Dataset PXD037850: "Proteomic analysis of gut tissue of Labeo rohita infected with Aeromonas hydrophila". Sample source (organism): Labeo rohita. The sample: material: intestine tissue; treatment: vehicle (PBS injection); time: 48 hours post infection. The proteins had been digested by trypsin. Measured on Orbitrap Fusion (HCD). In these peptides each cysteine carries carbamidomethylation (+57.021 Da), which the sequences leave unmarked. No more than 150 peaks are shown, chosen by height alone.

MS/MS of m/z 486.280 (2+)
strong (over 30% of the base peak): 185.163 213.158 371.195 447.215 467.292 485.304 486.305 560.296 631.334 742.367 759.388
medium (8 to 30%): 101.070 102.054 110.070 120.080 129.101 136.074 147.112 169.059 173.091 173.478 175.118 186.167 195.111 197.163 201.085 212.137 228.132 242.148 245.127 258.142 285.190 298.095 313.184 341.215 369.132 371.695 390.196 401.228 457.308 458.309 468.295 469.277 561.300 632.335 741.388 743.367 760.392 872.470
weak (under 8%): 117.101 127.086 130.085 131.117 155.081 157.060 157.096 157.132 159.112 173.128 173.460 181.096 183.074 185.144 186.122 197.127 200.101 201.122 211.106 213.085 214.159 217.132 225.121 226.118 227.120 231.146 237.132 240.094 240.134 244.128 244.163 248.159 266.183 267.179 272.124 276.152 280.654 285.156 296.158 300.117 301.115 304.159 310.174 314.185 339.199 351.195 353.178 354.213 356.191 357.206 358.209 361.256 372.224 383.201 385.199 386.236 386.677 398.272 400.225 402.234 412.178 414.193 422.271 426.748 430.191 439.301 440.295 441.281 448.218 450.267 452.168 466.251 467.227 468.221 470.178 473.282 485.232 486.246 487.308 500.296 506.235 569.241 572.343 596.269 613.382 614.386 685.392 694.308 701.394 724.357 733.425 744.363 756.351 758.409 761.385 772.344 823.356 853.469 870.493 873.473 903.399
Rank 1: VLQALGNEK (0.99)
Mods: none | Elemental formula: C42H74N12O14 | Calculated monoisotopic mass: 970.5447 Da | Matched intensity: 47% | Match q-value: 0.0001 | Neutral mass: 970.545 Da | Order taken from the database: none
Fragment ions: 101.070 -> immonium Q | 102.054 -> immonium E | 129.101 -> y1-H2O | 130.085 -> y1-NH3 | 147.112 -> y1 | 185.163 -> a2 | 186.167 -> a2 isotope | 200.101 -> internal-QA | 213.158 -> b2 | 214.159 -> b2 isotope | 242.148 -> internal-LQ | 258.142 -> y2-H2O | 276.152 -> y2 | 280.654 -> y5++ | 313.184 -> internal-LQA | 314.185 -> internal-LQA isotope | 341.215 -> b3 | 356.191 -> internal-ALGN | 371.195 -> y7-H2O++ | 371.695 -> y7-H2O++ isotope | 390.196 -> y3 | 414.193 -> internal-LGNE | 430.191 -> y4-NH3 | 447.215 -> y4 | 448.218 -> y4 isotope | 560.296 -> y5 | 561.300 -> y5 isotope | 631.334 -> y6 | 632.335 -> y6 isotope | 741.388 -> y7-H2O | 742.367 -> y7-NH3 | 743.367 -> y7-NH3 isotope | 759.388 -> y7 | 760.392 -> y7 isotope | 872.470 -> y8 | 873.473 -> y8 isotope